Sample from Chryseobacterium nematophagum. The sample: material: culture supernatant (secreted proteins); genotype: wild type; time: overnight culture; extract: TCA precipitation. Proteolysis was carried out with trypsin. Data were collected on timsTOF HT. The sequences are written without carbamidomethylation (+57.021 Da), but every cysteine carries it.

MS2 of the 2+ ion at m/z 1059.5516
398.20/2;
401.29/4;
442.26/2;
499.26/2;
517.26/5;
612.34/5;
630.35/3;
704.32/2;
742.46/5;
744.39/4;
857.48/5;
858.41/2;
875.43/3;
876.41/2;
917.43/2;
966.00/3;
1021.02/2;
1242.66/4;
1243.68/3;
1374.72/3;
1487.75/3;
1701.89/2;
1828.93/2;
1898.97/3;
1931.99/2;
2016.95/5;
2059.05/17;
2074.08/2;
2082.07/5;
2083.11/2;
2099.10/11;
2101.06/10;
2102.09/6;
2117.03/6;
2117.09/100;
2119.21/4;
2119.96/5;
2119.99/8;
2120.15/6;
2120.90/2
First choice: VSTGATLNMN[Deamidated]GTLDNQVIIR
Conf.: 80%
Interpreted peaks:
398.20/2 [b5-H2O];
401.29/4 [y3];
442.26/2 [?];
499.26/2 [b6-H2O];
517.26/5 [b6];
612.34/5 [b7-H2O];
630.35/3 [b7];
704.32/2 [?];
742.46/5 [y6];
744.39/4 [b8];
857.48/5 [y7];
858.41/2 [b9-NH3];
875.43/3 [b9];
876.41/2 [?];
917.43/2 [?];
966.00/3 [?];
1021.02/2 [?];
1242.66/4 [?];
1243.68/3 [y11];
1374.72/3 [y12];
1487.75/3 [?];
1701.89/2 [?];
1828.93/2 [?];
1898.97/3 [?];
1931.99/2 [y18];
2016.95/5 [?];
2059.05/17 [?];
2074.08/2 [?];
2082.07/5 [?];
2083.11/2 [?];
2099.10/11 [?];
2101.06/10 [?];
2102.09/6 [?];
2117.03/6 [?];
2117.09/100 [?];
2119.21/4 [?];
2119.96/5 [?];
2119.99/8 [?];
2120.15/6 [?];
2120.90/2 [?]